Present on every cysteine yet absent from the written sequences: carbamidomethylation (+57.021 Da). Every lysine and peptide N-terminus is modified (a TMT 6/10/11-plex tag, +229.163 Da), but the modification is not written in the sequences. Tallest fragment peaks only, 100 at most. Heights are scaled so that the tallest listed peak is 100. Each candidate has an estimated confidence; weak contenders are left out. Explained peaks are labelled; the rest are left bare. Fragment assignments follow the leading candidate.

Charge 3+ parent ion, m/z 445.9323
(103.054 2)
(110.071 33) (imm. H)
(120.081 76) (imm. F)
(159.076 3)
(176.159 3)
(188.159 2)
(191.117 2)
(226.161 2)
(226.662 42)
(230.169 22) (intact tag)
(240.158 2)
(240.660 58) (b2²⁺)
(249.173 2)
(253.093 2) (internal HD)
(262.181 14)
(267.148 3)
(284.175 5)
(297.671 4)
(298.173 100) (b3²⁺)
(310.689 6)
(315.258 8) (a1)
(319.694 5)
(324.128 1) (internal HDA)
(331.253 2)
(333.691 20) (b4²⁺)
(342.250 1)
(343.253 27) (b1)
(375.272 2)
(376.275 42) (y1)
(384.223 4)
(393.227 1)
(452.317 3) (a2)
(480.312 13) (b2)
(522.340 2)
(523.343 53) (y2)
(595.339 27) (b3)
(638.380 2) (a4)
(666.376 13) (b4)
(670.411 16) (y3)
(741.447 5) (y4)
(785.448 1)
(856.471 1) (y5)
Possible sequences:
* LHDAFFK: 99%
Modifications: only the fixed ones
Monoisotopic mass: 1334.7753 Da
Precursor error: -0.1 ppm
Intensity explained: 83%
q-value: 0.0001
Protein's organism: Homo sapiens
Order not fixed by the main ion series: none

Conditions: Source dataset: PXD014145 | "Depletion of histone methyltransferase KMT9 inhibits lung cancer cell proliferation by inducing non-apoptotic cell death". Sampled organism(s): Homo sapiens. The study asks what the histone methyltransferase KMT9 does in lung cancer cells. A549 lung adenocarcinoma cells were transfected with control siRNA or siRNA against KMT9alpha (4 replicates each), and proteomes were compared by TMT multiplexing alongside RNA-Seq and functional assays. The proteins were cleaved with trypsin. The spectra come from Q Exactive, and fragmentation was by HCD.